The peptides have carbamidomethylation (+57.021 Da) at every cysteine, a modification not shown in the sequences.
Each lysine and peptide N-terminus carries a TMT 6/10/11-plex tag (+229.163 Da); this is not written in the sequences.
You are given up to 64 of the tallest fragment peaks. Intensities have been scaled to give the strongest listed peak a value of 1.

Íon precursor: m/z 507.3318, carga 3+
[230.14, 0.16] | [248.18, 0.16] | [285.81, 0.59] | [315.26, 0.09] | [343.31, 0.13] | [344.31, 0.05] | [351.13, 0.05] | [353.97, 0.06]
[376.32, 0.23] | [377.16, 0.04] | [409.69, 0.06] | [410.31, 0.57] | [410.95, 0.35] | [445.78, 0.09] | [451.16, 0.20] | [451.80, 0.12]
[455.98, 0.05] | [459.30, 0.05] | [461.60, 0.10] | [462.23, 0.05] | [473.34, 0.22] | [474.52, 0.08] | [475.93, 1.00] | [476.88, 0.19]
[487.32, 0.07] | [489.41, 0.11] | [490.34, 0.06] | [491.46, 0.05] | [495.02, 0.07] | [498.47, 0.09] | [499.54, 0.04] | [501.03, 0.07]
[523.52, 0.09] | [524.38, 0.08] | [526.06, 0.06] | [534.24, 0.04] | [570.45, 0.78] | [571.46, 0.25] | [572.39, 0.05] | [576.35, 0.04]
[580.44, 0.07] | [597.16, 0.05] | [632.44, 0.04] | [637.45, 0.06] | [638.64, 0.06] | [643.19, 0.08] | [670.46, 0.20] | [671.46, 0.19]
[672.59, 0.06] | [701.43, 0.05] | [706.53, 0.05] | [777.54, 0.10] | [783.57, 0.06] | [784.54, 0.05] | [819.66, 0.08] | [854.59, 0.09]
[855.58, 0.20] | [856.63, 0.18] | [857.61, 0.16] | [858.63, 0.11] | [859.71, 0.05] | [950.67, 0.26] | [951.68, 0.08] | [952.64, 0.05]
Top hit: LHLLLMPPK
ID confidence: 0.99
Mods: only the fixed ones
Chemical formula: C67[13C]8H128N14[15N]2O14S
Monoisotopic mass: 1518.9726 Da
Backbone bonds with an ion: 6 of 8
Source protein: Anion exchange protein 2 (SLC4A2, P04920)
Species: Homo sapiens
Peak identities: 285.81 [y3++] | 315.26 [a1] | 343.31 [b1] | 353.97 [b4++] | 376.32 [y1] | 377.16 [y1 13C] | 410.31 [b5++] | 473.34 [y2] | 474.52 [y2 13C] | 475.93 [b6++] | 570.45 [y3] | 571.46 [y3 13C] | 701.43 [y4] | 706.53 [b4] | 819.66 [b5] | 950.67 [b6] | 951.68 [b6 13C]

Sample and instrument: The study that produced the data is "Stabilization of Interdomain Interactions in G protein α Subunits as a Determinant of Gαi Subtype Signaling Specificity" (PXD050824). The sample was obtained from Homo sapiens. The digestion used trypsin. Which instrument and fragmentation? Orbitrap Fusion and CID. Fragment masses are of low resolution, good to about 0.5 m/z.